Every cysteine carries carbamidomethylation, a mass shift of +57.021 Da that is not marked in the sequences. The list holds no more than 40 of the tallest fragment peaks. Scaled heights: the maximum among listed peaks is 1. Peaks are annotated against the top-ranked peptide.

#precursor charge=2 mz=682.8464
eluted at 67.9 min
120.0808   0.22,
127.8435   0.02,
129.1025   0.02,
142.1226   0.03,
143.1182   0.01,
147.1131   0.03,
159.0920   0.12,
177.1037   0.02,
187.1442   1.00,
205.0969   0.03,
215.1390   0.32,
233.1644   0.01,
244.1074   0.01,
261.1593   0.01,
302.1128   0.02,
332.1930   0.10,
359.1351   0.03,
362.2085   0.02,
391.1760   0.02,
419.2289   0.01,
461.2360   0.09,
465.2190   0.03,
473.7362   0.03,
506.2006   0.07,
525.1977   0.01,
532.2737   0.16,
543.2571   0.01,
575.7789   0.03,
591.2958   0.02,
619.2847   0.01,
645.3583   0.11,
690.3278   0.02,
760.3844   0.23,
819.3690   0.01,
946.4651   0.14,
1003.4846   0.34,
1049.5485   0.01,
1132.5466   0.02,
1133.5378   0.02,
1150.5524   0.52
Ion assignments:
147.1131  y1 +K
332.1930  y3 +GQ
461.2360  y4 +E
532.2737  y5 +A
645.3583  y6 +I
760.3844  y7 +D
946.4651  y8 +W
473.7362  y8^2
1003.4846  y9 +G
1150.5524  y10 +F
575.7789  y10^2
215.1390  b2 +TI
362.2085  b3 +F
419.2289  b4 +G
129.1025  y1-H2O
465.2190  y8-NH3^2
1132.5466  y10-H2O
1133.5378  y10-NH3
187.1442  a2
177.1037  int. FG-CO
205.0969  int. FG
233.1644  int. IF-CO
244.1074  int. GW
261.1593  int. IF
302.1128  int. WD
359.1351  int. GWD
391.1760  int. FGW
506.2006  int. FGWD
120.0808  Imm-F
159.0920  Imm-W
Peptide candidates:
1. TIFGWDIAEGQK	confident
Mods: none
Chemical formula: C63H93N15O19
Precursor error: +0.8 ppm
Matched intensity: 96%
Backbone bonds with an ion: 9 of 11
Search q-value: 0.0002
Measured neutral mass: 1363.678 Da

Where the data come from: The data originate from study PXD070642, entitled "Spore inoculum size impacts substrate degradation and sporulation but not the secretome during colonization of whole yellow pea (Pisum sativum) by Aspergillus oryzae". The study's record names Lathyrus oleraceus and Aspergillus oryzae RIB40. The study asks how spore inoculum size affects solid-state fermentation of whole yellow pea by Aspergillus oryzae, grown for 7 days. Aqueous extracts of colonized peas from different inoculum sizes were compared by secretome proteomics, alongside enzyme assays, colonization, biomass loss and sporulation. Experimental condition: material: aqueous extract of colonized pea; time: 7 days; medium: whole yellow pea (solid-state fermentation). Enzymatic digestion was performed using trypsin. The mass spectrometer was Orbitrap Exploris 480.